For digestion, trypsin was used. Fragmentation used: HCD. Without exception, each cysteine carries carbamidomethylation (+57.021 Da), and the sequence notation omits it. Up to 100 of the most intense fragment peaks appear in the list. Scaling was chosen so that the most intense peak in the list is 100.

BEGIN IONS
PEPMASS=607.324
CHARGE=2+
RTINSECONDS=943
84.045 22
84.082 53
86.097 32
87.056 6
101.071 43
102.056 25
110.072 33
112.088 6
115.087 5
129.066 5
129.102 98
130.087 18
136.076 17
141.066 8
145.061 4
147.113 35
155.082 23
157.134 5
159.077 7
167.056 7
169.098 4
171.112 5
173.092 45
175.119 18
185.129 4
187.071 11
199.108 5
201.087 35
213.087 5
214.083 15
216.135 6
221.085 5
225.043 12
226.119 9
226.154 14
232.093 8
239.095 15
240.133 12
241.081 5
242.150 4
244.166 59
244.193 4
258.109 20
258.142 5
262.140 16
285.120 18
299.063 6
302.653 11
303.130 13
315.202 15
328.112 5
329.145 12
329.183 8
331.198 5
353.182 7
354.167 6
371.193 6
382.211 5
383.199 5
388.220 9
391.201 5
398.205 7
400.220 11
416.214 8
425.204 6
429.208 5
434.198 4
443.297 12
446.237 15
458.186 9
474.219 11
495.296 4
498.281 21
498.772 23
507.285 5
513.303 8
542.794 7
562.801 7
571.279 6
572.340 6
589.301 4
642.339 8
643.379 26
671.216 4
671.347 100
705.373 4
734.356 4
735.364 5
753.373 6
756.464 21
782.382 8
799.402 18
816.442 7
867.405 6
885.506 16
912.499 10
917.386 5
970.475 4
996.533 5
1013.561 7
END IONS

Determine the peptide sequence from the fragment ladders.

For the precursor at m/z 607.324 in charge state 2+, the neutral mass is 1212.633 Da.

y series, reading in from the C-terminus, initial value water plus a proton (19.018):
y1 147.113: +128.095 = K
y2 244.166: +97.053 = P
y3 315.202: +71.036 = A
y4 443.297: +128.095 = K
y5 572.340: +129.043 = E
y6 643.379: +71.039 = A
y7 756.464: +113.085 = L/I
y8 885.506: +129.042 = E
y9 1013.561: +128.055 = Q
Interval from the last y ion to the full peptide (MH+): 200.08 = a gap that may be A + E (this step gives no order)

b ions, from the N-terminus, starting at a proton (1.007):
b2 201.087: +200.080 = a gap that may be A + E (this step gives no order)
b3 329.145: +128.058 = Q
b4 458.186: +129.041 = E
b ion 970.475: +512.289 = an unassigned stretch
Mass difference, last b ion to MH+ minus H2O: 225.16 = a gap that may be K + P (this step gives no order)

That gives [200.080 Da]QELAEKAPK; these steps do not settle the rest. I and L are not distinguished.

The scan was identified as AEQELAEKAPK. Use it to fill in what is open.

200.080: AE, 200.080 by calculation
Its calculated mass is 1212.635 Da, and the precursor gives 1212.633.

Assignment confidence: 99%
Peak labels:
84.045	imm. E-H2O
84.082	imm. K-NH3
86.097	imm. L/I
101.071	imm. Q
102.056	imm. E
129.102	y1-H2O
130.087	y1-NH3
147.113	y1
173.092	a2
201.087	b2
226.154	y2-H2O
244.166	y2
315.202	y3
329.145	b3
329.183	internal-AEK
353.182	internal-QEL-H2O
371.193	internal-QEL
400.220	internal-AEKA
443.297	y4
458.186	b4
498.281	y9-H2O++
498.772	y9-NH3++
507.285	y9++
562.801	y10-H2O++
572.340	y5
643.379	y6
756.464	y7
885.506	y8
970.475	b9
996.533	y9-NH3
1013.561	y9
Another precursor seems to contribute: SGSALQPQPSSR [z=2] - b2 145.061, y1 175.119, b3 232.093, b4 303.130, b5 416.214, y4 446.237, y6 671.347, y7 799.402